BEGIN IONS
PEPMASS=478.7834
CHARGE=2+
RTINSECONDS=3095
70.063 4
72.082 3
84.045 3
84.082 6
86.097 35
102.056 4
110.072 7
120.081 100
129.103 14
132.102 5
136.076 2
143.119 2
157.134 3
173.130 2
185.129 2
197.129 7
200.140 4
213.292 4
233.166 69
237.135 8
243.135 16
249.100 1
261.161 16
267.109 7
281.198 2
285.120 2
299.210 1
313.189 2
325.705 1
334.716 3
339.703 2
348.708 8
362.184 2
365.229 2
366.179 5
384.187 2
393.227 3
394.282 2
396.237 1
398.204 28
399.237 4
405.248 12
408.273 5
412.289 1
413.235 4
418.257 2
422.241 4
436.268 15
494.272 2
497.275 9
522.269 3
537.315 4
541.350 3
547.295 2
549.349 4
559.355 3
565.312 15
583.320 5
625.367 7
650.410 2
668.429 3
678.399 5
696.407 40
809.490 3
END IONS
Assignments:
120.08 → imm. F
233.17 → a2
86.10 → imm. L/I
398.20 → y3
261.16 → b2
243.14 → y2-H2O
436.27 → int(AKVH)
405.25 → y7++
497.28 → y4
237.14 → int(VH)
110.07 → imm. H
625.37 → y5
267.11 → int(HE)
84.08 → imm. K-NH3
132.10 → y1
366.18 → int(VHE)
413.24 → b7++
200.14 → int(AK)
102.06 → imm. E
541.35 → b5-H2O
157.13 → int(LA-CO)
809.49 → y7
72.08 → imm. V
559.36 → b5
84.05 → imm. E-H2O
494.27 → int(KVHE)
365.23 → int(KVH)
313.19 → y5++
185.13 → int(LA)
412.29 → int(LAKV)
249.10 → int(HE-H2O)
299.21 → int(AKV)
Top candidate: FLAKVHEL - 99%
Chemical formula: C46H73N11O11; Monoisotopic mass: 955.5491 Da; Backbone bonds with an ion: 6 of 7

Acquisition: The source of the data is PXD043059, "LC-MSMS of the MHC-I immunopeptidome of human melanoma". The sample was sourced from Homo sapiens. Recorded for this sample: extract: MHC class I immunoprecipitated peptides. Prep note: protease digestion skipped. The instrument used was orbitrap.